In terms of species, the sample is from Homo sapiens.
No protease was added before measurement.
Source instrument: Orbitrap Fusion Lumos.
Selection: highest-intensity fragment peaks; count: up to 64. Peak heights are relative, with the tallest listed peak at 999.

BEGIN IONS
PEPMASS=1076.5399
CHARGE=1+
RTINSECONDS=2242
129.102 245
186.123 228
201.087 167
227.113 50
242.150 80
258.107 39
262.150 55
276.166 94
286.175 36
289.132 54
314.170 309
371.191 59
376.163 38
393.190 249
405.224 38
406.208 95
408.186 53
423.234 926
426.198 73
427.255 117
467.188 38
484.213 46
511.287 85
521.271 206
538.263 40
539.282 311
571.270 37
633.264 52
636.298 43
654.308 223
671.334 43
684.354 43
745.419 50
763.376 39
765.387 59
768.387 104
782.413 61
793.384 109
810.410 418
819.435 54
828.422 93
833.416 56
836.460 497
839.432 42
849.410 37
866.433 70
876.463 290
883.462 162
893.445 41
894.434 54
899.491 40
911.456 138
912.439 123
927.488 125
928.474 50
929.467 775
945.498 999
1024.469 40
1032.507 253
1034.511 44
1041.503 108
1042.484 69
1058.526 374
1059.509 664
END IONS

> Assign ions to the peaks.
186.12: internal GK, 405.22: y3-H2O, 408.19: b4-H2O, 423.23: y3, 426.20: b4, 511.29: a5, 521.27: b5-H2O, 538.26: y4, 539.28: b5, 636.30: b6-H2O, 654.31: b6, 782.41: a7, 793.38: b7-NH3, 810.41: b7, 819.44: y7-NH3, 836.46: y7, 883.46: a8, 893.45: b8-H2O, 894.43: b8-NH3, 911.46: b8, 1058.53: parent-H2O, 1059.51: parent-NH3

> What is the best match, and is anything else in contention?
(pyro)-QEGKLDRTF
Reliability: confident, 99%

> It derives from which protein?
NADH dehydrogenase [ubiquinone] 1 beta subcomplex subunit 4 (NDUFB4, O95168), residues 117 to 125.

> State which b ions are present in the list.
b4, b5, b6, b7 and b8.

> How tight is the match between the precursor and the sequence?
That is an error of +2.6 ppm, since the calculated m/z is 1076.5371.

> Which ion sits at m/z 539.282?
The ion at m/z 539.282 is b5, corresponding to the first 5 residues (QEGKL), charge 1+.